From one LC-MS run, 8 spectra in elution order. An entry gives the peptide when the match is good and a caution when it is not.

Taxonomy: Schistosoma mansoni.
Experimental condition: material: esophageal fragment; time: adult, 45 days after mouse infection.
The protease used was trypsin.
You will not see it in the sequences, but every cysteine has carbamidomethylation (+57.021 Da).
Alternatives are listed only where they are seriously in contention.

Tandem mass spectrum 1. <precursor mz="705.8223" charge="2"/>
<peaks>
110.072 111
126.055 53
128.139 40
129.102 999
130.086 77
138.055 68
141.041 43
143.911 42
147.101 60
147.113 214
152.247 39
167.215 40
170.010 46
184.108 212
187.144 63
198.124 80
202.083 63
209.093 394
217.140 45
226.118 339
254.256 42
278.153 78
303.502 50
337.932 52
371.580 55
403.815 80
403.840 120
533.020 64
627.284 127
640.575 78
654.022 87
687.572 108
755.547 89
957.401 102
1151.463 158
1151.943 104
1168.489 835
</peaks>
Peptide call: NKPNDNTGYEMK (high, 90%)
Fragment matches:
ion	m/z
y(1)-H2O	129.102
y(1)-NH3	130.086
y(1)	147.113
b(2)-NH3	226.118
y(2)	278.153
y(5)	627.284
y(8)	957.401
y(10)-NH3	1151.463
y(10)	1168.489

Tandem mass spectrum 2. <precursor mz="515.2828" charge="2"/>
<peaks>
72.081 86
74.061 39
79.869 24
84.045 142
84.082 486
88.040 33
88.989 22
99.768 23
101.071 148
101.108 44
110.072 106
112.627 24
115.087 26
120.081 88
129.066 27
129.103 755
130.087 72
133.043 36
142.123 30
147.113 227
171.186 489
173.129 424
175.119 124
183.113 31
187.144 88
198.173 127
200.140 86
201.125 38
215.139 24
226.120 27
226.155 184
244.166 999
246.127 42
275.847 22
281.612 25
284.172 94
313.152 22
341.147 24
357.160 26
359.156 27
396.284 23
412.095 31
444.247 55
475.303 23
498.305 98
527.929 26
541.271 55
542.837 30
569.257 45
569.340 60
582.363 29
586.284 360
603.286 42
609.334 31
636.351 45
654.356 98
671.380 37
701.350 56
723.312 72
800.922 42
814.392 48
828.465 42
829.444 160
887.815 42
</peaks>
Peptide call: TVKDNLDPK (very high, 99%)
Fragment matches:
ion	m/z
immonium V	72.081
a(1)	74.061
immonium K-NH3	84.082
immonium D	88.040
immonium K	101.108
y(1)-H2O	129.103
y(1)-NH3	130.087
y(1)	147.113
a(2)	173.129
b(2)-H2O	183.113
b(2)	201.125
y(2)-H2O	226.155
y(2)	244.166
b(4)	444.247
b(5)-NH3	541.271
b(6)-NH3	654.356
b(6)	671.380
y(6)	701.350
y(7)	829.444

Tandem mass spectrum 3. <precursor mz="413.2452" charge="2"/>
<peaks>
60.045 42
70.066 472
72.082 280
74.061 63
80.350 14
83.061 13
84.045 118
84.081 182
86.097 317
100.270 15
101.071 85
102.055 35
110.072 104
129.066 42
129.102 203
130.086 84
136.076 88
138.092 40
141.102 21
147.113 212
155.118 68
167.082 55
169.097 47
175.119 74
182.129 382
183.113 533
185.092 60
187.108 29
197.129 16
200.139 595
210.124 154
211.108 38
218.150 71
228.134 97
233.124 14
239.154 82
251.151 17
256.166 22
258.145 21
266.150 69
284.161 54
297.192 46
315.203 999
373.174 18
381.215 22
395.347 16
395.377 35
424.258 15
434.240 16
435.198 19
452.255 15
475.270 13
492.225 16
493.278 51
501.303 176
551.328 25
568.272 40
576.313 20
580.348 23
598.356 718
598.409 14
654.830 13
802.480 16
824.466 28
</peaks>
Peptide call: QVPSVPAK (very high, 99%)
Fragment matches:
ion	m/z
immonium S	60.045
immonium P	70.066
immonium V	72.082
immonium Q-NH3	84.045
immonium K-NH3	84.081
a(1)	101.071
y(1)-H2O	129.102
y(1)-NH3	130.086
int(PA-CO)	141.102
y(1)	147.113
int(PS-H2O)	167.082
int(PA)	169.097
int(PS)	185.092
int(SV)	187.108
int(VP)	197.129
a(2)	200.139
b(2)-H2O	210.124
b(2)-NH3	211.108
y(2)	218.150
b(2)	228.134
int(VPS-H2O)	266.150
int(VPS)	284.161
a(3)	297.192
y(3)	315.203
int(PSVP)	381.215
b(5)-H2O	493.278
y(5)	501.303
y(6)-H2O	580.348
y(6)	598.356

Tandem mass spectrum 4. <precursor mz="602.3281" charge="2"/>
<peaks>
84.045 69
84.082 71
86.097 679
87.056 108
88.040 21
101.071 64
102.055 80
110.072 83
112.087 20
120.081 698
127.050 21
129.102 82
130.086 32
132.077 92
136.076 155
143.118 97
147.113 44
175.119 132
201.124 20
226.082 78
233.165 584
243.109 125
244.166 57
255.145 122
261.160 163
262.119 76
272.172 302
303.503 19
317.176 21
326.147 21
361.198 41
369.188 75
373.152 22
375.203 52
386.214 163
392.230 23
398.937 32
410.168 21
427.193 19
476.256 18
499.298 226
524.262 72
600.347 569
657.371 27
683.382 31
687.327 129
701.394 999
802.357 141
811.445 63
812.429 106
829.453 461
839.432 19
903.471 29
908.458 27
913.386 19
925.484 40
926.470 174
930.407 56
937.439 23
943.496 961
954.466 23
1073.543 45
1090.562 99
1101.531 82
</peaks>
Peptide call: LFNQTTLNPR (very high, 99%)
Fragment matches:
ion	m/z
immonium Q-NH3	84.045
immonium L/I	86.097
immonium N	87.056
immonium Q	101.071
immonium R-NH3	112.087
immonium F	120.081
y(1)	175.119
a(2)	233.165
int(NQ)	243.109
y(2)-NH3	255.145
b(2)	261.160
int(FN)	262.119
y(2)	272.172
y(3)-NH3	369.188
b(3)	375.203
y(3)	386.214
y(4)	499.298
y(5)	600.347
y(6)-H2O	683.382
y(6)	701.394
y(7)-H2O	811.445
y(7)-NH3	812.429
y(7)	829.453
y(8)-H2O	925.484
y(8)-NH3	926.470
y(8)	943.496
y(9)-NH3	1073.543
y(9)	1090.562

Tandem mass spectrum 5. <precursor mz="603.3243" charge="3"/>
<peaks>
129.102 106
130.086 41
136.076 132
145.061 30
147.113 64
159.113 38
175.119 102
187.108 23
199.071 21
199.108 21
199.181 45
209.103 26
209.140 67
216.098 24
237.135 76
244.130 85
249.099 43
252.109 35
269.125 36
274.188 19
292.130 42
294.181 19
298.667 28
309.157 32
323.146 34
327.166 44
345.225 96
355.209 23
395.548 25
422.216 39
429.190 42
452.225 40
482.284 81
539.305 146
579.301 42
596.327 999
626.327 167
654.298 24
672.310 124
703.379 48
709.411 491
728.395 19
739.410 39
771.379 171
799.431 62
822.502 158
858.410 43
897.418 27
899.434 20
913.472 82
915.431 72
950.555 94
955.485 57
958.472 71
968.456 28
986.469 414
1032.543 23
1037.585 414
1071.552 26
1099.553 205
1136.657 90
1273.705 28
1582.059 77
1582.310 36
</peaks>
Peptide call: SGVYQHVSGALLGGHAVR (very high, 99%)
Fragment matches:
ion	m/z
immonium Y	136.076
b(2)	145.061
int(VS-CO)	159.113
y(1)	175.119
int(VS)	187.108
int(HA)	209.103
int(HV-CO)	209.140
int(SGA)	216.098
int(HV)	237.135
b(3)	244.130
int(GGH)	252.109
y(2)	274.188
int(YQ)	292.130
y(6)^2	298.667
int(GGHA)	323.146
y(3)	345.225
y(7)^2	355.209
int(YQH)	429.190
int(QHVS)	452.225
y(4)	482.284
y(5)	539.305
y(6)-NH3	579.301
y(6)	596.327
b(13)-H2O^2	626.327
b(6)-H2O	654.298
b(6)	672.310
y(7)	709.411
b(7)	771.379
y(8)	822.502
b(8)	858.410
b(9)-H2O	897.418
b(9)	915.431
y(10)	950.555
a(10)	958.472
b(10)-H2O	968.456
b(10)	986.469
y(11)	1037.585
a(11)	1071.552
b(11)	1099.553
y(12)	1136.657
y(13)	1273.705

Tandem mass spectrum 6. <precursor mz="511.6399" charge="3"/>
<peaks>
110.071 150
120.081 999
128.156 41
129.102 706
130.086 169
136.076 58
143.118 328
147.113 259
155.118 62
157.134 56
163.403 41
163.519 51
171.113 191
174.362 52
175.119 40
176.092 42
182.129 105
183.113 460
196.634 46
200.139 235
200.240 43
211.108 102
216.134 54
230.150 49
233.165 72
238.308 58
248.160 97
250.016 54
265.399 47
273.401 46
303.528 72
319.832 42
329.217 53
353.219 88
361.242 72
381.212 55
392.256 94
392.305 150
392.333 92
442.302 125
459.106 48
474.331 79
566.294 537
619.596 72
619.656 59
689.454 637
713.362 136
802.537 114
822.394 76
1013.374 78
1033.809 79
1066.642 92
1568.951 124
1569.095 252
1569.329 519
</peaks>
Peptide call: QVGLADFLSKLITK (high, 90%)
Fragment matches:
ion	m/z
immonium F	120.081
y(1)-H2O	129.102
y(1)-NH3	130.086
int(GL-CO)	143.118
y(1)	147.113
int(GL)	171.113
a(2)	200.139
b(2)-NH3	211.108
int(SK)	216.134
y(2)-H2O	230.150
y(2)	248.160
int(LSK)	329.217
y(3)	361.242
b(4)-NH3	381.212
int(LSKL)	442.302
y(4)	474.331
b(6)-H2O	566.294
y(6)	689.454
b(7)-H2O	713.362
y(7)	802.537

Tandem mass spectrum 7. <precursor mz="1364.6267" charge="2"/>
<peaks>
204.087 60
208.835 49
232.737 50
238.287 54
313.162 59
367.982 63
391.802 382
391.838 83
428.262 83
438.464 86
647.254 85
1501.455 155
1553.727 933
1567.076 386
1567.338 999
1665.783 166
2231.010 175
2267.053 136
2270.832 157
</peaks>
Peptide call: SDISDEITWQPEYAEYMIEGVPR (low, 60%); else something else (low, 40%)
Fragment matches:
ion	m/z
y(4)	428.262
b(6)	647.254
y(13)	1553.727

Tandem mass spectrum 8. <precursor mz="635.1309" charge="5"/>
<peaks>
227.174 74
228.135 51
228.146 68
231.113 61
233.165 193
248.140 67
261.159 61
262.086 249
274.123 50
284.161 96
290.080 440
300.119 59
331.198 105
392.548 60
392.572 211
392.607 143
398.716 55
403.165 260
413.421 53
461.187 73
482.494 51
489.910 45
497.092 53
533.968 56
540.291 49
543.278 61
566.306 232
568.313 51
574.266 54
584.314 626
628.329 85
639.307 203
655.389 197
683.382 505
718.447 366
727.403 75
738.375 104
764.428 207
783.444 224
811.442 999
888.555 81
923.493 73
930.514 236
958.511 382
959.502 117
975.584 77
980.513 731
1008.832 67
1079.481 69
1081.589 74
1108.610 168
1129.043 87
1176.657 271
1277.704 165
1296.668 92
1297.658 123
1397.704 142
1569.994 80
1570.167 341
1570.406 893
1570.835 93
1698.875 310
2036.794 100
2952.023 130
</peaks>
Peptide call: ARPGTTVQFLCELSTITGMKGGKVFWMR (high, 90%)
Fragment matches:
ion	m/z
int(VQ)	228.135
b(2)	228.146
int(FL-CO)	233.165
int(FL)	261.159
int(CE-CO)	262.086
int(LC)	274.123
int(CE)	290.080
int(LCE)	403.165
b(6)-H2O	566.306
b(6)	584.314
y(4)	639.307
a(7)	655.389
b(7)	683.382
y(5)	738.375
a(8)	783.444
b(8)	811.442
y(7)	923.493
a(9)	930.514
b(9)	958.511
y(8)	980.513
y(9)	1108.610
y(11)	1296.668
y(15)	1698.875